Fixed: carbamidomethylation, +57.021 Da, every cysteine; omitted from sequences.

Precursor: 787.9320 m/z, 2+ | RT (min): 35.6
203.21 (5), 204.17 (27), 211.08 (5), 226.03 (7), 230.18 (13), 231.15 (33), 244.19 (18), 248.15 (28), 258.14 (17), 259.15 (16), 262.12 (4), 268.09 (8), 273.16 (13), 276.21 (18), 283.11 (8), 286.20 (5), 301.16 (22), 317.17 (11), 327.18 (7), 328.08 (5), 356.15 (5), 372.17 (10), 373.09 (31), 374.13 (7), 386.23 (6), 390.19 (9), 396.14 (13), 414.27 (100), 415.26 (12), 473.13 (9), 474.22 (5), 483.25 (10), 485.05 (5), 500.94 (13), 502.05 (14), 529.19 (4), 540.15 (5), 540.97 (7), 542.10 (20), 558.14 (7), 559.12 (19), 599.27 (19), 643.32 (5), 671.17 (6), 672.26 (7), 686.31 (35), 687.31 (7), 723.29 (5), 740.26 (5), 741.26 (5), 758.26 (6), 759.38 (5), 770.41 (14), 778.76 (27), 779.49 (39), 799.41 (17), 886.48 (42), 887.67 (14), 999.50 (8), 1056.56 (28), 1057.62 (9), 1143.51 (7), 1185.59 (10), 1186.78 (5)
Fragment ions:
204.17,y2
317.17,y3
414.27,y4
599.27,y6
686.31,y7
799.41,y8
886.48,y9
999.50,y10
1056.56,y11
1185.59,y12
276.21,b2
390.19,b3
396.14,y4-H2O
258.14,b2-H2O
372.17,b3-H2O
373.09,b3-NH3
502.05,b4-NH3
558.14,b5-H2O
559.12,b5-NH3
671.17,b6-H2O
672.26,b6-NH3
758.26,b7-H2O
1143.51,b11-H2O
248.15,a2
778.76,precursor-H2O++
374.13,b3-NH3 iso1
415.26,y4 iso1
687.31,y7 iso1
887.67,y9 iso1
1057.62,y11 iso1
1186.78,y12 iso1
Plausible peptides: {"QFNEGLSLSGKPLGK": "99%"}
Mods: none
Monoisotopic mass: 1573.8464 Da
Error: +1.9 ppm
Intensity explained: 63%
Bonds covered: 11 of 14
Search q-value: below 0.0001
Protein: Bifunctional homocysteine S-methyltransferase/5,10-methylenetetrahydrofolate reductase (yitJ, O06745)
Residues: 441-455
Residues whose order the peaks leave open: Q1-F2, G10-K11, G14-K15

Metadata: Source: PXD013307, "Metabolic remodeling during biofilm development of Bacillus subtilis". This one is from Bacillus subtilis subsp. subtilis NCIB 3610 = ATCC 6051 = DSM 10. Experimental condition: strain: NCIB 3610; material: pellicle biofilm cells; time: 32 h. The protease used was trypsin. Note that fragmentation was by HCD. Fragment masses are of low resolution, good to about 0.5 m/z.